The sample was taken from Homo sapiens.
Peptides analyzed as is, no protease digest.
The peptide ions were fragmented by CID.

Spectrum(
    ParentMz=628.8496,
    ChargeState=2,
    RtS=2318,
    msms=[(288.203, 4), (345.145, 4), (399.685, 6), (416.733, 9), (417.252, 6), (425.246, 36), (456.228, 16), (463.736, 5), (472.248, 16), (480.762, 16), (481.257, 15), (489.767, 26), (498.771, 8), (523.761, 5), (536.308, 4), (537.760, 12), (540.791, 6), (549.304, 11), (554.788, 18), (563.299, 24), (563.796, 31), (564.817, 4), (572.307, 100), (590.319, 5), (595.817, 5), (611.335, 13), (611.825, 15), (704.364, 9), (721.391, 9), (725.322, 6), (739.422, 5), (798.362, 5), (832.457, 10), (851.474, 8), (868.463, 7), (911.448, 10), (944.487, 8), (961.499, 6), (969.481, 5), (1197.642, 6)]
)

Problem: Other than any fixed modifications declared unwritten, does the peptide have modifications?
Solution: Nope.

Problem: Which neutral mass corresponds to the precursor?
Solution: First m/z − 1.00728, then × 2: 1255.685 Da.

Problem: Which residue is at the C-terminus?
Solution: Leucine or isoleucine, symbol L/I.

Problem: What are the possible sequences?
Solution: RRFFNKEFL
Reliability: very strong
Other possibilities: none close

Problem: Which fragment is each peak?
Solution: 425.246 -> b6++, 563.796 -> b8++ iso1, 489.767 -> b7++, 563.299 -> b8++, 554.788 -> b8-NH3++, 480.762 -> b7-H2O++, 481.257 -> b7-NH3++, 832.457 -> b6-NH3+, 721.391 -> b5+, 416.733 -> b6-NH3++, 704.364 -> b5-NH3+, 944.487 -> y7+, 961.499 -> b7-NH3+, 590.319 -> b4-NH3+, 536.308 -> y4+

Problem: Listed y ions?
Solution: y4 and y7.